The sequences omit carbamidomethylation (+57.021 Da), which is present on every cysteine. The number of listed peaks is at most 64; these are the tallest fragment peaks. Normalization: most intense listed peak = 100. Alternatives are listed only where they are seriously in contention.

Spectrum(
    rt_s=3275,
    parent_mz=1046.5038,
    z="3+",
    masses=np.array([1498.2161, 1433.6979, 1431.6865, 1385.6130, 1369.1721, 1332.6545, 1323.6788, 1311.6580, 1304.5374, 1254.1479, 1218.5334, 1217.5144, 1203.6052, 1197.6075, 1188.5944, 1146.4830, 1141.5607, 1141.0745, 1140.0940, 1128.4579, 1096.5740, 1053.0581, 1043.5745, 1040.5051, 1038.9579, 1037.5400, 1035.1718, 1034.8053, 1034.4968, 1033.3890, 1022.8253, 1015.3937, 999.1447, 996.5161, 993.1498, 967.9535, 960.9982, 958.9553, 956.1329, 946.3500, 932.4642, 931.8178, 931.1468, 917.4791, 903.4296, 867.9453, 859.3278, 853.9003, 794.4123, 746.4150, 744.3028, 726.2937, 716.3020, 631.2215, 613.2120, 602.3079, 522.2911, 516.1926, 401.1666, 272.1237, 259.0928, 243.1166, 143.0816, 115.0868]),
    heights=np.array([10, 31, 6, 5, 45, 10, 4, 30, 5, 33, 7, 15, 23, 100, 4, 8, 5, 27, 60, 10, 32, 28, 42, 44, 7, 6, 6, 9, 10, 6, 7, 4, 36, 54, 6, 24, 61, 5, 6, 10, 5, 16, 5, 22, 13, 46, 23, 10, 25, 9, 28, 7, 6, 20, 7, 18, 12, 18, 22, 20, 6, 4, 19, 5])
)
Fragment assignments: 746.42 (y6), 1043.57 (y9 +PSL), 522.29 (y9++), 1203.61 (y10 +C), 602.31 (y10++), 1332.65 (y11 +E), 794.41 (y13++ +RV), 867.95 (y14++ +F), 917.48 (y15++ +V), 961.00 (y16++ +S), 996.52 (y17++ +A), 1053.06 (y18++ +L), 1096.57 (y19++ +S), 1140.09 (y20++ +S), 1197.61 (y21++ +D), 1254.15 (y22++ +L), 1311.66 (y23++ +D), 1369.17 (y24++ +D), 1433.70 (y25++ +E), 956.13 (y25+++), 1498.22 (y26++ +E), 999.14 (y26+++), 1022.83 (y27+++ +A), 143.08 (b2 +AA), 272.12 (b3 +E), 401.17 (b4 +E), 516.19 (b5 +D), 631.22 (b6 +D), 744.30 (b7 +L), 859.33 (b8 +D), 1033.39 (b10 +SS), 1146.48 (b11 +L), 1217.51 (b12 +A), 1304.54 (b13 +S), 853.90 (b16++ +VFR), 903.43 (b17++ +V), 967.95 (b18++ +E), 1188.59 (y21-H2O++), 613.21 (b6-H2O), 726.29 (b7-H2O), 1015.39 (b10-H2O), 1128.46 (b11-H2O), 1385.61 (b14-H2O), 958.96 (b18-H2O++), 1038.96 (b19-H2O++), 115.09 (a2), 1040.51 (precursor-H2O+++), 259.09 (int EE)
Top candidate: AAEEDDLDSSLASVFRVECPSLSEEILR
Chance of being right: 0.99
Other candidates: nothing close
Mods: only the fixed ones; Calculated mass: 3136.4870 Da; Precursor mass error: +0.8 ppm; Precursor neutral mass: 3136.490 Da; Order taken from the database: P20-L22, S23-R28

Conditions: The sample: run type: standard. Fragmentation by HCD. The peptides are synthetic standards.